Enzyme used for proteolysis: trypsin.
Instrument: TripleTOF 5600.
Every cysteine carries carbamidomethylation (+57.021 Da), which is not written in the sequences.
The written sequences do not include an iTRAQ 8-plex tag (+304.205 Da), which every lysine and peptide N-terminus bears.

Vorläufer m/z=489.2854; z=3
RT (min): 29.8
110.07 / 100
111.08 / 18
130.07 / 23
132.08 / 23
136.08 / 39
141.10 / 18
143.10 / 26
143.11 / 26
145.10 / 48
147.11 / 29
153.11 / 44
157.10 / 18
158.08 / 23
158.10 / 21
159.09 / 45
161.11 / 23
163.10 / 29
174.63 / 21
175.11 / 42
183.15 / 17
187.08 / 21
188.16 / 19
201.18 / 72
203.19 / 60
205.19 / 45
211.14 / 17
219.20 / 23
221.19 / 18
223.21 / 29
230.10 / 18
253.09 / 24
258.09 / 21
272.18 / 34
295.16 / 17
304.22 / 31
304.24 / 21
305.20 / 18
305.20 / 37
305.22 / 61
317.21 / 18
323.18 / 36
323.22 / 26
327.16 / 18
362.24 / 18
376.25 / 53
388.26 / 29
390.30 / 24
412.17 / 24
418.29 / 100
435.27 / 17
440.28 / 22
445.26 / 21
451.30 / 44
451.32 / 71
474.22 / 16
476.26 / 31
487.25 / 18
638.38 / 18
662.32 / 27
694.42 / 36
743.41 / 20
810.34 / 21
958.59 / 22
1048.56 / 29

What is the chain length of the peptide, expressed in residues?
Its length is 7 residues.

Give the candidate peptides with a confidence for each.
IPPCGWK
Posterior probability: 95%
Close rivals: none

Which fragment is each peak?
- Imm-W, 159.09
- a1, 390.30
- b1, 418.29
- y1, 451.32
- y5++, 476.26
- y3, 694.42
- y6, 1048.56

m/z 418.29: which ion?
The signal at m/z 418.29 corresponds to b1, namely the first residue (I), charge 1+.

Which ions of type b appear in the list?
b1.